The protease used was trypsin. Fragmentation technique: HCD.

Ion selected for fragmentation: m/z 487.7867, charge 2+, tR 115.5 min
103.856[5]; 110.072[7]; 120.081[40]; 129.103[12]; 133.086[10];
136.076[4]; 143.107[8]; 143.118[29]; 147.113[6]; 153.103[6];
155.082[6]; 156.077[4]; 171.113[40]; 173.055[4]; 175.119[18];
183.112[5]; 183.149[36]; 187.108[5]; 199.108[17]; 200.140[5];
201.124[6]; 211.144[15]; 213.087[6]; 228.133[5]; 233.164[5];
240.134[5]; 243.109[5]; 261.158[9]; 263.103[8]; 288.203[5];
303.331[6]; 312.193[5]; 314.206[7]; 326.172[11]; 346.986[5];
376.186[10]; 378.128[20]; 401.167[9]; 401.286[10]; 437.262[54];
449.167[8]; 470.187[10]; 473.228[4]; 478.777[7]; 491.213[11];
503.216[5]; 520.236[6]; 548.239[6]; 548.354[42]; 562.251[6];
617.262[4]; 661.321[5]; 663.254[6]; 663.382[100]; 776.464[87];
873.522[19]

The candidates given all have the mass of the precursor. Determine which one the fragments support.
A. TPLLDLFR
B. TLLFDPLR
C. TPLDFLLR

Option: C; peptide: TPLDFLLR.

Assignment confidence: 0.99
Fragment assignments: 175.119 [y1], 288.203 [y2], 401.286 [y3], 548.354 [y4], 663.382 [y5], 776.464 [y6], 873.522 [y7], 437.262 [y7++], 199.108 [b2], 312.193 [b3], 171.113 [a2], 478.777 [parent-H2O++], 183.149 [internal-PL-CO], 211.144 [internal-PL], 233.164 [internal-FL-CO], 261.158 [internal-FL], 263.103 [internal-DF], 326.172 [internal-PLD], 376.186 [internal-LDF], 120.081 [immonium F]